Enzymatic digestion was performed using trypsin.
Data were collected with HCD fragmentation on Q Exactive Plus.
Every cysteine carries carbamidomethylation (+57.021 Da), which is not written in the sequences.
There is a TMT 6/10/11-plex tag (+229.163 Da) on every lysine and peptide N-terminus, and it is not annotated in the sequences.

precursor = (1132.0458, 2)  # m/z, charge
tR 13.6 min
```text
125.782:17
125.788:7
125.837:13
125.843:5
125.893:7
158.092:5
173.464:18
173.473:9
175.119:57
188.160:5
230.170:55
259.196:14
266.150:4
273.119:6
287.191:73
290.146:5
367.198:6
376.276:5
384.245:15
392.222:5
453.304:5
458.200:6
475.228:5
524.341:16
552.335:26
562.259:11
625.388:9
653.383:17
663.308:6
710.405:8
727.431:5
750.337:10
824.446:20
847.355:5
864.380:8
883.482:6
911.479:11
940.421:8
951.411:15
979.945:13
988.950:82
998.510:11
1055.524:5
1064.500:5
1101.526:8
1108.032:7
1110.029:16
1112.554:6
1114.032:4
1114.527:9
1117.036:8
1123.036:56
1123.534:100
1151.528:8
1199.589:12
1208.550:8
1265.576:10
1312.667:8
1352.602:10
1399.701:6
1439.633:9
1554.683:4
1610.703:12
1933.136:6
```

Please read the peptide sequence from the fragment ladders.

For the precursor at m/z 1132.0458 in charge state 2+, the neutral mass is 2262.077 Da.

Series: y; read from: C-terminus; start: water plus a proton (19.018):
y1 175.119: +156.101 = R
y2 290.146: +115.027 = D
y4 475.228: +185.082 = a mass that would fit A + N, or G + Q
y5 562.259: +87.031 = S
y6 663.308: +101.049 = T
y7 750.337: +87.029 = S
y8 864.380: +114.043 = N
y9 951.411: +87.031 = S
y10 1064.500: +113.089 = L/I
y11 1151.528: +87.028 = S
y12 1208.550: +57.022 = G
y13 1265.576: +57.026 = G
y14 1352.602: +87.026 = S
y15 1439.633: +87.031 = S
y17 1610.703: +171.070 = a mass that would fit G + N
End of the y ladder to MH+: 652.38 = a stretch of undetermined residues

b ions read from the N-terminal end; the starting point is a proton (1.007):
b1 287.191: +286.184 = G with the terminal +229.16
b2 384.245: +97.054 = P
b4 552.335: +168.090 = a mass that would fit A + P
b5 653.383: +101.048 = T
b6 710.405: +57.022 = G
b7 824.446: +114.041 = N
b8 911.479: +87.033 = S
b9 998.510: +87.031 = S
b10 1055.524: +57.014 = G
b11 1112.554: +57.030 = G
b12 1199.589: +87.035 = S
b13 1312.667: +113.078 = L/I
b14 1399.701: +87.034 = S

Sequence with mass gaps: GP(168.090 Da)TGNSSGGSLSNSTS(185.082 Da)DR. Each L may be isoleucine.

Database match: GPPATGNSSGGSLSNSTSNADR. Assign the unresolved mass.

168.090 = PA (calculated 168.090)
185.082 = NA (calculated 185.080)
The whole peptide comes to 2262.068 Da, against 2262.077 measured.

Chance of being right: 99%
Explained peaks:
m/z 158.092: y1-NH3
m/z 175.119: y1
m/z 230.170: cleaved tag
m/z 259.196: a1
m/z 266.150: internal-PPA
m/z 273.119: y2-NH3
m/z 287.191: b1
m/z 290.146: y2
m/z 367.198: internal-PPAT
m/z 384.245: b2
m/z 453.304: a3
m/z 458.200: y4-NH3
m/z 475.228: y4
m/z 524.341: a4
m/z 552.335: b4
m/z 562.259: y5
m/z 625.388: a5
m/z 653.383: b5
m/z 663.308: y6
m/z 710.405: b6
m/z 750.337: y7
m/z 824.446: b7
m/z 847.355: y8-NH3
m/z 864.380: y8
m/z 883.482: a8
m/z 911.479: b8
m/z 940.421: y20^2
m/z 951.411: y9
m/z 979.945: y21-H2O^2
m/z 988.950: y21^2
m/z 998.510: b9
m/z 1055.524: b10
m/z 1064.500: y10
m/z 1112.554: b11
m/z 1123.036: precursor-H2O^2
m/z 1123.534: precursor-NH3^2
m/z 1151.528: y11
m/z 1199.589: b12
m/z 1208.550: y12
m/z 1265.576: y13
m/z 1312.667: b13
m/z 1352.602: y14
m/z 1399.701: b14
m/z 1439.633: y15
m/z 1610.703: y17